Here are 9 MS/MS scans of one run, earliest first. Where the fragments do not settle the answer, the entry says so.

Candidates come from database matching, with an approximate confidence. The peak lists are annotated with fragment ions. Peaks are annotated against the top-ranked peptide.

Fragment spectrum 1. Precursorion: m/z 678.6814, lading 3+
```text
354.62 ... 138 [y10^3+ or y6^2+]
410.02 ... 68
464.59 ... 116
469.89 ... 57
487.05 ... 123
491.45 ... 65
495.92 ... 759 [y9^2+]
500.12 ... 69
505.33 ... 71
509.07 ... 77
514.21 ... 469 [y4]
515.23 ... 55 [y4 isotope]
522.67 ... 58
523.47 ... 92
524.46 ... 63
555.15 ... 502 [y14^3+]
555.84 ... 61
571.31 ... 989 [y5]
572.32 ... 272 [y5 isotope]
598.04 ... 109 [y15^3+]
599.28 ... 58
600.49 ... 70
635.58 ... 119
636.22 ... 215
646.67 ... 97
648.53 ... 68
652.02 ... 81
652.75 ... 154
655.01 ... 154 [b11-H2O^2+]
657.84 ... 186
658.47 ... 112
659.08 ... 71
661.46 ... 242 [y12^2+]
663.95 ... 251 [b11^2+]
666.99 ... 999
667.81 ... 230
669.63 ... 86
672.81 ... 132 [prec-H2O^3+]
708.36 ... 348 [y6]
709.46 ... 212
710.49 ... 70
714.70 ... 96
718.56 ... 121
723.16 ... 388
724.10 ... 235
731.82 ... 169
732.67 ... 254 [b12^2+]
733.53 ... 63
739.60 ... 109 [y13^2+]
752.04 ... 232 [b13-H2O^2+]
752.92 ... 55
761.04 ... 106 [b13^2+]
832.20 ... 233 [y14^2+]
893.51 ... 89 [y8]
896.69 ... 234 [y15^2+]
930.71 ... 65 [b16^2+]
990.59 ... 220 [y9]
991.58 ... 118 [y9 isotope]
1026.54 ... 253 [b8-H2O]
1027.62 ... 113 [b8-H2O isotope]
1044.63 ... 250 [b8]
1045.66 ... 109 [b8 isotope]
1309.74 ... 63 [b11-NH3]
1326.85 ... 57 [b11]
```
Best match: ELEK[+57.0215]RPYAPGQHGPNQR
Reliability: 0.65
Other contenders: ELE[+57.0215]KRPYAPGQHGPNQR (0.05); none of these (0.30)
The fragments leave the site open.

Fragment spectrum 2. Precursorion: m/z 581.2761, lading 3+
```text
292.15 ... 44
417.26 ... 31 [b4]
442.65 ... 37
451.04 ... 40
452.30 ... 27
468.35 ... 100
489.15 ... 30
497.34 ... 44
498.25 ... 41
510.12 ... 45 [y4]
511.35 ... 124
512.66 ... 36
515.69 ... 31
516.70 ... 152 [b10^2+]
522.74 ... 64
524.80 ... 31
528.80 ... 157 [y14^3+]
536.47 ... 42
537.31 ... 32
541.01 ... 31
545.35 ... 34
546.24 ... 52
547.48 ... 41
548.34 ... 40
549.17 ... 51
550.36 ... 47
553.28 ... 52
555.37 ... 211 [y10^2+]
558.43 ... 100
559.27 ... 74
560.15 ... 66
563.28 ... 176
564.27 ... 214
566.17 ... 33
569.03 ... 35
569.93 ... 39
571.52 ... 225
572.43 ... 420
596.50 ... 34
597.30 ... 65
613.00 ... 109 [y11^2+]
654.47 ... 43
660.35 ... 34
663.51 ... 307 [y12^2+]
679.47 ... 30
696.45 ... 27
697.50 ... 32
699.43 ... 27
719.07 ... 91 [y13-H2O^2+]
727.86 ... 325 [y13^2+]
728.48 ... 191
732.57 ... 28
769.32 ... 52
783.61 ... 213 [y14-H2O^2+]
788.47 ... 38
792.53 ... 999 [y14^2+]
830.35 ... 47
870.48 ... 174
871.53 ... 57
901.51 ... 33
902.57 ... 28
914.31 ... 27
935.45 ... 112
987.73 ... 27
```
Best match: SAEETDN[+0.9840]GVKVTYEAK
Reliability: 0.80
Other contenders: none of these (0.20)

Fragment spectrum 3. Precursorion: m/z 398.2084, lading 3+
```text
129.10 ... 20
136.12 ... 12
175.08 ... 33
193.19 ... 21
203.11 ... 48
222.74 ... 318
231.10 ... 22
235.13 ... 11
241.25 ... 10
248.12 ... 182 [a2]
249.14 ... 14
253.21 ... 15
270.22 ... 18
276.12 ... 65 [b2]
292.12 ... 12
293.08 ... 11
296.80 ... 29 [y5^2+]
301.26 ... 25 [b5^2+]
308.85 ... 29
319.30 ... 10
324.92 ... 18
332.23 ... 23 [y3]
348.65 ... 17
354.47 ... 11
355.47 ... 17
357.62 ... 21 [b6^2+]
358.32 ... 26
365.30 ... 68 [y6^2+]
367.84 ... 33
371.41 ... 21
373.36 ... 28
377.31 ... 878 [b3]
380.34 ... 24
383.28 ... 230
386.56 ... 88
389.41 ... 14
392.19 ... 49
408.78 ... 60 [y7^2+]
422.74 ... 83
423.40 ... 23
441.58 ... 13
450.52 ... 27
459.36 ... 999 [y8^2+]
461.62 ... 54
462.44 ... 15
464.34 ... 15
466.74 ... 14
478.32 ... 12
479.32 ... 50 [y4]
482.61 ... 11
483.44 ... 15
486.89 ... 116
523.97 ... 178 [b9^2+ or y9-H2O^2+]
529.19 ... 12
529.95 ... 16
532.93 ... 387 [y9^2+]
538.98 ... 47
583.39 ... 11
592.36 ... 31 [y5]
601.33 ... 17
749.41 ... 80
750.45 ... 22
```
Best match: [+57.0215]-AFTSHLFANK
Reliability: 0.85
Other contenders: none of these (0.15)

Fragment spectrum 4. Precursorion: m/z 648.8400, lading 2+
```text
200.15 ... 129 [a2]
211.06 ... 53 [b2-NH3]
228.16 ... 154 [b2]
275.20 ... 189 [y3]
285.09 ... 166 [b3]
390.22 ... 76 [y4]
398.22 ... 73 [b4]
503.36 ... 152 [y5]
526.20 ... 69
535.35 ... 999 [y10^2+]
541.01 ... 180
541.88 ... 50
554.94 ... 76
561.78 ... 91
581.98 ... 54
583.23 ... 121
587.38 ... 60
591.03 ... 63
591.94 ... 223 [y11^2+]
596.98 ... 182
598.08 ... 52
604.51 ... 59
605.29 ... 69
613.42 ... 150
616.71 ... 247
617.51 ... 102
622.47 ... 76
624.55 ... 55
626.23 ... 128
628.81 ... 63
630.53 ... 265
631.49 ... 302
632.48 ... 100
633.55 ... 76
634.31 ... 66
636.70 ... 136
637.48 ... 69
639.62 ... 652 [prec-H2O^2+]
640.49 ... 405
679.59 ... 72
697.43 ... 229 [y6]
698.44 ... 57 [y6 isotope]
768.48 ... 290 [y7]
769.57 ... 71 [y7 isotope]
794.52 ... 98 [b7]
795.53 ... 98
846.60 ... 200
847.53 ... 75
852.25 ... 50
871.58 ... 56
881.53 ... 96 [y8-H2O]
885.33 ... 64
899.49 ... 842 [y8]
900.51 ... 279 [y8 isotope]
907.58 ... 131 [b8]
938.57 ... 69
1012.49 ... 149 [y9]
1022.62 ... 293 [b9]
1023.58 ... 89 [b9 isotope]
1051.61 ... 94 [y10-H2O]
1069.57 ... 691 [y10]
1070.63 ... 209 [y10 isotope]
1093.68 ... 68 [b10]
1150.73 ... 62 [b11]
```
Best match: NIGIMAH[+57.0215]IDAGK
Reliability: 0.75
Other contenders: none of these (0.25)

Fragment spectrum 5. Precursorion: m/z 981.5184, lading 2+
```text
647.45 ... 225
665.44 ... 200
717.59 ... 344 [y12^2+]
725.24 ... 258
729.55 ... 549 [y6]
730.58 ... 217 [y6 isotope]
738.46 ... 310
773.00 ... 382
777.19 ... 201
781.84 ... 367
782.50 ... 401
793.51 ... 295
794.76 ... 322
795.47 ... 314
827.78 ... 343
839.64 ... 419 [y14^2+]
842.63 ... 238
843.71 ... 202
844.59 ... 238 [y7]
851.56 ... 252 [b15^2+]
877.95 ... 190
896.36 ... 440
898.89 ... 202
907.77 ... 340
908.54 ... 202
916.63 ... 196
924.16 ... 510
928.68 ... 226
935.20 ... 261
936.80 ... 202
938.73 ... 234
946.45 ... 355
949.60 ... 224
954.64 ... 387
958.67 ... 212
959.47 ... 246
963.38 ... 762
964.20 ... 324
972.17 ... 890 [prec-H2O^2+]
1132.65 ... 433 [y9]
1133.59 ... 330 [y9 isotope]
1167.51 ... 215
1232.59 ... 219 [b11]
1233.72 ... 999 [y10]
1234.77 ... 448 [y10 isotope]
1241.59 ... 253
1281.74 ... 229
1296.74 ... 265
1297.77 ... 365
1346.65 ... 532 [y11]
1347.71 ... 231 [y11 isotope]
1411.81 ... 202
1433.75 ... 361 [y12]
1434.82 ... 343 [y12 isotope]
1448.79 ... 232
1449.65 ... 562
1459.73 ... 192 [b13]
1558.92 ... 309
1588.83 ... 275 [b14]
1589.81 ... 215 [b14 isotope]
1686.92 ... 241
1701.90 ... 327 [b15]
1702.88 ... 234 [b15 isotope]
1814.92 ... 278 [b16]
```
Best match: GLIDESLTC[+57.0215]QDKVELIK as its M+1 isotope
Reliability: 0.99

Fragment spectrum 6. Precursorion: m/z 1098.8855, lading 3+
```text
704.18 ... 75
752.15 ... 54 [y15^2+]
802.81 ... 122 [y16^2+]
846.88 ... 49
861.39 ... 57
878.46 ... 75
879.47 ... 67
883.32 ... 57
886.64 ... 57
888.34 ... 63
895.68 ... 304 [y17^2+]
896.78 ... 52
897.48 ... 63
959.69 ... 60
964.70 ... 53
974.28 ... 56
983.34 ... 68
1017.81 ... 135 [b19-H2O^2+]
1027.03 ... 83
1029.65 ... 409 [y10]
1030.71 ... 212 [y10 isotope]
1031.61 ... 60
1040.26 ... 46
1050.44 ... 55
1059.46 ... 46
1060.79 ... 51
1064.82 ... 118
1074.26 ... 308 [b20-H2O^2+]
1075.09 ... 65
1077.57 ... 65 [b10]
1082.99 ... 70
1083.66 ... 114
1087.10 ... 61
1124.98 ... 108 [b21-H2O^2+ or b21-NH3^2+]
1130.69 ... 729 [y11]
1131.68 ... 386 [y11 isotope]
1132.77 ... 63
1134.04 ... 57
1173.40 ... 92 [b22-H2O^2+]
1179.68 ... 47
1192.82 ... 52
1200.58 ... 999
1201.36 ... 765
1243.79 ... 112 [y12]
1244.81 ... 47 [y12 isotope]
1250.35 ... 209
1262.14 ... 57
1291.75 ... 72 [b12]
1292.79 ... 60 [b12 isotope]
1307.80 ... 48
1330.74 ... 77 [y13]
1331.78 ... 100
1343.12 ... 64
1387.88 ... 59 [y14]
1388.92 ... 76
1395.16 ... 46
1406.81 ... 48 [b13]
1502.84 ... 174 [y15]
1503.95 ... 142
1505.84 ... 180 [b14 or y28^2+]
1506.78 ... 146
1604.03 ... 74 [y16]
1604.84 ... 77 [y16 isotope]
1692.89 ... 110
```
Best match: VGQSSDFDKLTLDVWTN[+0.9840]GSITPQESVSLAAK
Reliability: 0.80
Other contenders: none of these (0.20)

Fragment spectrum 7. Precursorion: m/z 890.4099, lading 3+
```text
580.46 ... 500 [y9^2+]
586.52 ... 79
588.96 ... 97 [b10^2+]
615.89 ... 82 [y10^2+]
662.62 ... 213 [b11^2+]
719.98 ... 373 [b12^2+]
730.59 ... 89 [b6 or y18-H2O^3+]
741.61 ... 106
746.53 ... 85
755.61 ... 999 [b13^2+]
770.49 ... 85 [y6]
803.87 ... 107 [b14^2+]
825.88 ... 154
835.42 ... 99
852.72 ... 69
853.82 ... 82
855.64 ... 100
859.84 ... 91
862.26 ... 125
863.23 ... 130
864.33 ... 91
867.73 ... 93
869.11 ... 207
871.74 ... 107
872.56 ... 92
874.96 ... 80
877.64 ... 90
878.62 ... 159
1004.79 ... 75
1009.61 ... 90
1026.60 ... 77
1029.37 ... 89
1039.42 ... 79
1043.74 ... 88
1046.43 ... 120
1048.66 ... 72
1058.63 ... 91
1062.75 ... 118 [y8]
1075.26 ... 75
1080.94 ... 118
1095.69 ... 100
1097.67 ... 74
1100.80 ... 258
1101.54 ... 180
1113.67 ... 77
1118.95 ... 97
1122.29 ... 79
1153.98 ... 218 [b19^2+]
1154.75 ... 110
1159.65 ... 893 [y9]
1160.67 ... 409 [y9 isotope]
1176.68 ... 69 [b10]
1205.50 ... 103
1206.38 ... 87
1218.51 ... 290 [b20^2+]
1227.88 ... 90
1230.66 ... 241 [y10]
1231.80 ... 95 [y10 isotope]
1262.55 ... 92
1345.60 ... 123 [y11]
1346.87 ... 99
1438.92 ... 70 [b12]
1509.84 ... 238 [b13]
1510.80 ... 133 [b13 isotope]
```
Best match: FKDAMHLADFFDAPYEM[+15.9949]FLESK as its M+1 isotope
Reliability: 0.98

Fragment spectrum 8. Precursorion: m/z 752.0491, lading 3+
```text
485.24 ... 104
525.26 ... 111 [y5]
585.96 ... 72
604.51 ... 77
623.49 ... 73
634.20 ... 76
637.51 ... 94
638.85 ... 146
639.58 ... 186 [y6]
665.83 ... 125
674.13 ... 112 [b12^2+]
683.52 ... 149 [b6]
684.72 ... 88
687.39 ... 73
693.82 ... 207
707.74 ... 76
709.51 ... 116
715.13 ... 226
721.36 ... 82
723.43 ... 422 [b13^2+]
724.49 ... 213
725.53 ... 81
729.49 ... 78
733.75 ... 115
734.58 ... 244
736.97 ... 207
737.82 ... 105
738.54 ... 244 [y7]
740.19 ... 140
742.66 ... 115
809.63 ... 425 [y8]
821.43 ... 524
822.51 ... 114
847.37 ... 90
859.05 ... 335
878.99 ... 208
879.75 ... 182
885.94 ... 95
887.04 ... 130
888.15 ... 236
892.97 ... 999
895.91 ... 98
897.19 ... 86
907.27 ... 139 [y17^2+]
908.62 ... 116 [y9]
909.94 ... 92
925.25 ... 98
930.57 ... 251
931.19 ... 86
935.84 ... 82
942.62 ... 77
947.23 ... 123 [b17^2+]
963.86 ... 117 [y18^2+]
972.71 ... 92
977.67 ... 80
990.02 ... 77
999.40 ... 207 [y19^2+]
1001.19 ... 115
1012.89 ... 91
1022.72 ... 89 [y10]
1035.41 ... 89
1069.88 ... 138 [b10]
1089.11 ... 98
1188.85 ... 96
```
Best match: [+57.0215]-SIALQLAEEGYNVAVNYAGSK
Reliability: 0.65
Other contenders: none of these (0.35)

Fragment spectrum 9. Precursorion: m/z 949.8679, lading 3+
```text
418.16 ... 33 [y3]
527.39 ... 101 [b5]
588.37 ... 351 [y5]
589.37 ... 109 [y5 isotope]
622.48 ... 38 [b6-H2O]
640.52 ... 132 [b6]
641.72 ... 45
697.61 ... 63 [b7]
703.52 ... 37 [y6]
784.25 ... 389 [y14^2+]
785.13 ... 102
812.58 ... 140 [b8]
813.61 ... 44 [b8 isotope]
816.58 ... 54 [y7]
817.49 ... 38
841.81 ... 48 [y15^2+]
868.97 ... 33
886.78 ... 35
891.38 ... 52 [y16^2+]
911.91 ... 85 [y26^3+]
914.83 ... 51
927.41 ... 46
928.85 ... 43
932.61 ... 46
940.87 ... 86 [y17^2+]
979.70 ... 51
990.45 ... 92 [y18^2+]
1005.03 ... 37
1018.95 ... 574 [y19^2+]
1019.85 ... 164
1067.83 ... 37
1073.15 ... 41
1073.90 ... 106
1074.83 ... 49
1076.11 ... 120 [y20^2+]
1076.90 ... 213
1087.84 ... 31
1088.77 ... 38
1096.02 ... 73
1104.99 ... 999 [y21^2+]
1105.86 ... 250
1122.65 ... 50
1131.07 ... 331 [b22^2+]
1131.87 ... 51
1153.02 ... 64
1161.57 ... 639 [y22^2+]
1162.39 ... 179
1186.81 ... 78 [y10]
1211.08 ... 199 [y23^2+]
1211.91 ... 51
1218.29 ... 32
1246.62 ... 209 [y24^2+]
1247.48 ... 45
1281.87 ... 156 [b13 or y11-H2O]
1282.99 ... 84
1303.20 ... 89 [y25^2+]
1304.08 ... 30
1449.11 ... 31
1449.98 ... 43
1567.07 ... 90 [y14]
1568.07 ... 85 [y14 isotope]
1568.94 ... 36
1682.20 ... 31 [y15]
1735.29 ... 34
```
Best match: DKLAVIGN[+0.9840]GVVVDPVALLKELDGLNER
Reliability: 0.85
Other contenders: none of these (0.15)

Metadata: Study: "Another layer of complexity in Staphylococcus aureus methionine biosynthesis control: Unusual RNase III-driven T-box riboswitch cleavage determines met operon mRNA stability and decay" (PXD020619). The biological source of the sample is Staphylococcus aureus subsp. aureus str. Newman. Glass-bead lysis, TCEP reduction, iodoacetamide alkylation, tryptic in-solution digest, C18 ZipTip desalting; nanoLC (20 cm C18, 180 min acetonitrile gradient) on Orbitrap Elite/Velos Pro, full scan at 60,000 resolution, top-20 CID MS/MS in ion trap. Experimental condition: strain: Newman; material: cells; medium: chemically defined medium without methionine; treatment: methionine addition after methionine deprivation; dose: 10 mM methionine; time: 60 min after methionine addition; method: Orbitrap Elite, label-free. Digestion protease: trypsin. Fragmentation used: CID. Fragment masses are of low resolution, good to about 0.5 m/z.